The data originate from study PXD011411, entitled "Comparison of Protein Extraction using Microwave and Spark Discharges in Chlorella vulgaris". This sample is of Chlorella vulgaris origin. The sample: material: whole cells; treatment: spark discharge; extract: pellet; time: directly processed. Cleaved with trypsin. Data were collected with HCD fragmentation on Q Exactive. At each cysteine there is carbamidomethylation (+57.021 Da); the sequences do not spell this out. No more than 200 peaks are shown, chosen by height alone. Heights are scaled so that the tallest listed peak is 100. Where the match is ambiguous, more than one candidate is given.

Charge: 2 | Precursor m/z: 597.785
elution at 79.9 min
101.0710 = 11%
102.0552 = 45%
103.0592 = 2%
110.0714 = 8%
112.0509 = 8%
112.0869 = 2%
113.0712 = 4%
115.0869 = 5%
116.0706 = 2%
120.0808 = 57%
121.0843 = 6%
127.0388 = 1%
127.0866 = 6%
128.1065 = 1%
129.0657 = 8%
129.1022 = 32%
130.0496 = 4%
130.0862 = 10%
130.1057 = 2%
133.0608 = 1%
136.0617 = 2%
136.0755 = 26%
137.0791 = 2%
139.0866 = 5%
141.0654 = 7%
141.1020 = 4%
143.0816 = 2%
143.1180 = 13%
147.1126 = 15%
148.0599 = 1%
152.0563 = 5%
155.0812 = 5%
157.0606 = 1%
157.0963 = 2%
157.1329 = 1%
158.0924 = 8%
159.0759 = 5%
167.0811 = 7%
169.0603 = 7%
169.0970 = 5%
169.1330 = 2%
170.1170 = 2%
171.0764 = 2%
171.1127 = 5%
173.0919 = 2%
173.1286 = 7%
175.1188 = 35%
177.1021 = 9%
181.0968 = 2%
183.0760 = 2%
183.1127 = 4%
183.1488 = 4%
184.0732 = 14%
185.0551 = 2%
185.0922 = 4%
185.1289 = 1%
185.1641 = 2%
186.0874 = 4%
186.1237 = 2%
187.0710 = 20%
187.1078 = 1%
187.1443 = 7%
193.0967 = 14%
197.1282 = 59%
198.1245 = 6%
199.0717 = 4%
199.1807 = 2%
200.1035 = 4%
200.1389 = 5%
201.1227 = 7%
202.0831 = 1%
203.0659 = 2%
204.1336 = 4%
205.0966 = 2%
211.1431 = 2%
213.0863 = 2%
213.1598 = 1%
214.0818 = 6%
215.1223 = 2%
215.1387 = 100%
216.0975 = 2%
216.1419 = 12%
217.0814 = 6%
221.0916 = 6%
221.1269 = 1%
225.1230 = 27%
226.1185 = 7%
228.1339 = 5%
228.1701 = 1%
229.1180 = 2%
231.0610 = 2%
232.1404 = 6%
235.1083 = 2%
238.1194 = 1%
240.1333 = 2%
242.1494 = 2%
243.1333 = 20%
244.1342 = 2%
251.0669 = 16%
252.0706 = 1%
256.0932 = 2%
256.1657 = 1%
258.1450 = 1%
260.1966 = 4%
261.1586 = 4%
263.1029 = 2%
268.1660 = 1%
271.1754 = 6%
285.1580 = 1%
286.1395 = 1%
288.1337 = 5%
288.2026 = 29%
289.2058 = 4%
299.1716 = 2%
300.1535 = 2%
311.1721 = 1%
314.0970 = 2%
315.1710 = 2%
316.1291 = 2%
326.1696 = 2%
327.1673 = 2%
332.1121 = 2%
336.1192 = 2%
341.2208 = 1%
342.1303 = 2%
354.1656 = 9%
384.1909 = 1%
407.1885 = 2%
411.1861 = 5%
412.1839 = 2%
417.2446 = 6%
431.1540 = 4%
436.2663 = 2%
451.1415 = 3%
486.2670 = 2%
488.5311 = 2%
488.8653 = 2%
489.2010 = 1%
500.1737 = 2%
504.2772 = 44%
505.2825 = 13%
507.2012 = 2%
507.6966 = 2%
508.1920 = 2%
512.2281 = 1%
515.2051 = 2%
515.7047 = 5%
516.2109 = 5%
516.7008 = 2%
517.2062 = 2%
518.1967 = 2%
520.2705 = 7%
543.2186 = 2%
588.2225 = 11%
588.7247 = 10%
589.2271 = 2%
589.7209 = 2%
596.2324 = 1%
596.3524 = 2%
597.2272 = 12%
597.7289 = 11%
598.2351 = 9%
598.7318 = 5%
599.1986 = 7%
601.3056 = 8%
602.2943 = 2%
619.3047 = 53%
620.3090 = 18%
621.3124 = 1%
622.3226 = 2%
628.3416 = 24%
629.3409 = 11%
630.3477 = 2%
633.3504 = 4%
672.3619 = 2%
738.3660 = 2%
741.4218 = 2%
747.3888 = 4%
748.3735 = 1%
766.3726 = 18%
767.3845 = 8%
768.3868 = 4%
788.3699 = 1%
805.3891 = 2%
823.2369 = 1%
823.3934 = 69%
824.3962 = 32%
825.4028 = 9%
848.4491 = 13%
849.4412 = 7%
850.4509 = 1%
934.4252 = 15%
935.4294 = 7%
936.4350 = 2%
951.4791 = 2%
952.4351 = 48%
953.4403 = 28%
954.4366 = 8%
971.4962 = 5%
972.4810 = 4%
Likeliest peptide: ELEGFDSELR
ID confidence: almost certain, 99%
Modified residues: none
Chemical formula: C51H79N13O20
Theoretical neutral mass: 1193.5564 Da
Explained intensity: 53%
Bond coverage: 8 of 9
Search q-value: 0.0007
Protein: DUF7880 domain-containing protein (D9Q98_008206, A0A9D4TGA0)
Measured neutral mass: 1193.555 Da
Explained peaks: 175.1188 y1 +R; 288.2026 y2 +L; 417.2446 y3 +E; 504.2772 y4 +S; 619.3047 y5 +D; 766.3726 y6 +F; 823.3934 y7 +G; 952.4351 y8 +E; 243.1333 b2 +EL; 158.0924 y1-NH3; 271.1754 y2-NH3; 486.2670 y4-H2O; 805.3891 y7-H2O; 934.4252 y8-H2O; 225.1230 b2-H2O; 354.1656 b3-H2O; 411.1861 b4-H2O; 102.0552 a1; 215.1387 a2; 159.0759 EG-CO internal; 169.0603 EG-H2O internal; 177.1021 GF-CO internal; 185.0551 DS-H2O internal; 187.0710 EG internal; 199.0717 SE-H2O internal; 203.0659 DS internal; 205.0966 GF internal; 217.0814 SE internal; 235.1083 FD-CO internal; 263.1029 FD internal; 300.1535 LEG internal; 112.0869 immonium R-NH3; 120.0808 immonium F; 103.0592 a1 iso1; 121.0843 immonium F iso1; 216.1419 a2 iso1; 244.1342 b2 iso1; 289.2058 y2 iso1; 505.2825 y4 iso1; 620.3090 y5 iso1; 621.3124 y5 iso2; 824.3962 y7 iso1; 825.4028 y7 iso2; 935.4294 y8-H2O iso1; 936.4350 y8-H2O iso2; 953.4403 y8 iso1; 954.4366 y8 iso2